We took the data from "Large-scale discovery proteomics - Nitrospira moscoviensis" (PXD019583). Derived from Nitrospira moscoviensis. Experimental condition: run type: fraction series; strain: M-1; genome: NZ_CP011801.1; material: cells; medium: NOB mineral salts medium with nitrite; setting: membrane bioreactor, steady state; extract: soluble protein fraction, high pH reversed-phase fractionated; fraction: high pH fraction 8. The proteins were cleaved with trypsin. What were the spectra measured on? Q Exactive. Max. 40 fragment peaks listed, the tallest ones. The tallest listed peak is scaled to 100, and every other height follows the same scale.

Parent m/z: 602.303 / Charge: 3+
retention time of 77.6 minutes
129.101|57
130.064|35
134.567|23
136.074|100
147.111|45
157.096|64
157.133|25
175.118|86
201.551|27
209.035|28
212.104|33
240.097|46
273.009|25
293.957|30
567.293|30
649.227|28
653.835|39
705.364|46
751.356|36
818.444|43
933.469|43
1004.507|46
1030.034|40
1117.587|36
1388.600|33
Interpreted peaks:
mz,ion
147.111,y_1 +K
705.364,y_5
818.444,y_6 +L
933.469,y_7 +D
1004.507,y_8 +A
1117.587,y_9 +L
157.096,b_2 +VG
129.101,a_2
Best match: VGGGGTAGMLADLTDRWK, 0.90
Modified residues: none
Calculated mass: 1803.8938 Da
Cleavages seen: 7 of 17
Species: Nitrospira moscoviensis